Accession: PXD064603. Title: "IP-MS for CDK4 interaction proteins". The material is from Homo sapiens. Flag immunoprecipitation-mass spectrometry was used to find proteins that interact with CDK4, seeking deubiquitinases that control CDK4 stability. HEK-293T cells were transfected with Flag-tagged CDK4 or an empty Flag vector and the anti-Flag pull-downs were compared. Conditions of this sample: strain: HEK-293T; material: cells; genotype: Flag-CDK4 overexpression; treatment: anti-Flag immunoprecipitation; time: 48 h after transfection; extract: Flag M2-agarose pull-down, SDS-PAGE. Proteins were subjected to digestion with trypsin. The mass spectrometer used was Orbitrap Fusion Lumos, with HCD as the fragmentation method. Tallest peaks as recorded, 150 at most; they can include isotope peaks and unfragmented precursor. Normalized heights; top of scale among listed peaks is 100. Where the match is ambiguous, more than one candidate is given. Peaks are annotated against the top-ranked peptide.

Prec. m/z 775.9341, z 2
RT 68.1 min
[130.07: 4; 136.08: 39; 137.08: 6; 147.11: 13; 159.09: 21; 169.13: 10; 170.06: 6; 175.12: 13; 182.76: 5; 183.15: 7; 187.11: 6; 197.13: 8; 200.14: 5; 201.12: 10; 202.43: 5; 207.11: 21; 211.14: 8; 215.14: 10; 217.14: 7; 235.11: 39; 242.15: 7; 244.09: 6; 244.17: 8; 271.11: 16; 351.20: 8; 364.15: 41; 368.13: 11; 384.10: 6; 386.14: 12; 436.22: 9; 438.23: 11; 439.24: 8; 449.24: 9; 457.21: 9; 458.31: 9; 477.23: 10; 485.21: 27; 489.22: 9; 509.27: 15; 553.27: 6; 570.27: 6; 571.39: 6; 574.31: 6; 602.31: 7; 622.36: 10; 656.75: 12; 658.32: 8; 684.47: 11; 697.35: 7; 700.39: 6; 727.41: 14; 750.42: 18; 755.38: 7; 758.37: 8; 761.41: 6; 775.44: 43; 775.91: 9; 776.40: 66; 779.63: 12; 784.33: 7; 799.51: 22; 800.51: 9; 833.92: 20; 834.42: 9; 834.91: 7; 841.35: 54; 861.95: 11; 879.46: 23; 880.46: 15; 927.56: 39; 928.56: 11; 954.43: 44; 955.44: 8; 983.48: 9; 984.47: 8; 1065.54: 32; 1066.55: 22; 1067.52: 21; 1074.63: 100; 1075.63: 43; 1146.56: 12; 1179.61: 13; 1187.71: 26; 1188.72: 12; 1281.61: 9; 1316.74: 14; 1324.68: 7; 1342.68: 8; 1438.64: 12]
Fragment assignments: {"1074.63": "y9", "1075.63": "y9+i", "364.15": "b3", "927.56": "y8", "136.08": "Imm-Y", "235.11": "b2", "1187.71": "y10", "799.51": "y7", "207.11": "a2", "175.12": "y1", "1188.72": "y10+i", "684.47": "y6", "928.56": "y8+i", "477.23": "b4", "449.24": "a4", "458.31": "y4", "800.51": "y7+i", "137.08": "Imm-Y+i", "571.39": "y5"}
Rank 1: YAEIFQDLLALVR
How sure: high
Alternatives: nothing close
Modifications: none
Chemical formula: C73H115N17O20
Monoisotopic mass: 1549.8504 Da
Mass error: +2.1 ppm
Matched intensity: 34%
Protein match: Protein virilizer homolog (VIRMA, Q69YN4)
Location: 1256-1268
Species: Homo sapiens